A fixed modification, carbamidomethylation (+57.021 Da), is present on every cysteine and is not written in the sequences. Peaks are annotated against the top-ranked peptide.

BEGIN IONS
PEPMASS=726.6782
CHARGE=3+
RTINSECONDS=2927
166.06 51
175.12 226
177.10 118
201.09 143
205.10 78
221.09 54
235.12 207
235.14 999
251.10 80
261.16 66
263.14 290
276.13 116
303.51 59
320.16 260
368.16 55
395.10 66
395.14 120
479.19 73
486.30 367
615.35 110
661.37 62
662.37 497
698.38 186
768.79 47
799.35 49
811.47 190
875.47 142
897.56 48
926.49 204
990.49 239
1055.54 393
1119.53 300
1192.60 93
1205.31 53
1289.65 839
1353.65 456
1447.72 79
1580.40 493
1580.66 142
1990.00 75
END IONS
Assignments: 175.12 (y1); 486.30 (y4); 615.35 (y5); 875.47 (y7); 990.49 (y8); 1119.53 (y9); 1353.65 (y11); 263.14 (b2); 320.16 (b3); 698.38 (y6-CH4SO); 811.47 (y7-CH4SO); 926.49 (y8-CH4SO); 1055.54 (y9-CH4SO); 1192.60 (y10-CH4SO); 1289.65 (y11-CH4SO); 1447.72 (y13-CH4SO); 235.14 (a2); 177.10 (int GF-CO); 201.09 (int AE); 205.10 (int GF); 221.09 (int YG); 235.12 (int PH); 276.13 (int GFA); 368.16 (int YGF); 479.19 (int PHED)
Peptide call: VYGFAESAPHEDIM(+15.99)EPTLR
Est. probability: 0.99
Mods: oxidation on M14; Calculated mass: 2177.0099 Da; Precursor mass error: +1.3 ppm; Backbone bonds with an ion: 9 of 18; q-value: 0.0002; Protein match: Annexin (G4VI66); Organism: Schistosoma mansoni; Precursor neutral mass: 2177.013 Da

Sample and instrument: The sample was taken from Schistosoma mansoni. Sample conditions: material: esophageal fragment; time: adult, 45 days after mouse infection. The digesting enzyme was trypsin.